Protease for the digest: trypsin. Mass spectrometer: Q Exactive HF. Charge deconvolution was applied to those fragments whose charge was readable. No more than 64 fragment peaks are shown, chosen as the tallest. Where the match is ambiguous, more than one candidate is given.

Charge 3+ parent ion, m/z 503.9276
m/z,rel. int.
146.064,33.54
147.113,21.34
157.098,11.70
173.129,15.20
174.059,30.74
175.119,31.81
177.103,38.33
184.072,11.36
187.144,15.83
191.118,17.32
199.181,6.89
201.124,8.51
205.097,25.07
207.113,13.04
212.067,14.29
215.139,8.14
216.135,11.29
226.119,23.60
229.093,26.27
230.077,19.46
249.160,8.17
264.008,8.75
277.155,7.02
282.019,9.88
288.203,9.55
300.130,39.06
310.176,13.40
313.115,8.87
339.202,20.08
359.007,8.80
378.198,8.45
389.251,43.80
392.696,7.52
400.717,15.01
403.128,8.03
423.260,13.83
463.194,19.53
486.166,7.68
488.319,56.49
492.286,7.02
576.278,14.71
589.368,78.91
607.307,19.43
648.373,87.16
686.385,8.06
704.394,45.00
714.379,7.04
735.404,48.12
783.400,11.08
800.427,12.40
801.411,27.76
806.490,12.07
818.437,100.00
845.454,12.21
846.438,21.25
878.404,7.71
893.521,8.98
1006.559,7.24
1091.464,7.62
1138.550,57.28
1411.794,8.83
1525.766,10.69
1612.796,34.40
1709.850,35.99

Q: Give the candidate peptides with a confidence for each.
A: NNAYLAQSPQLYK
Confidence in the match: 99%

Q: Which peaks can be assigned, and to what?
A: 147.113 y1 | 212.067 b2-NH3 | 229.093 b2 | 300.130 b3 | 310.176 y2 | 339.202 internal-PQL | 423.260 y3 | 463.194 b4 | 576.278 b5 | 648.373 y5 | 735.404 y6 | 845.454 y7-H2O | 846.438 y7-NH3

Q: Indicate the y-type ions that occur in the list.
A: y1, y2, y3, y5 and y6.

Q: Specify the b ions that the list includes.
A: b2, b3, b4 and b5.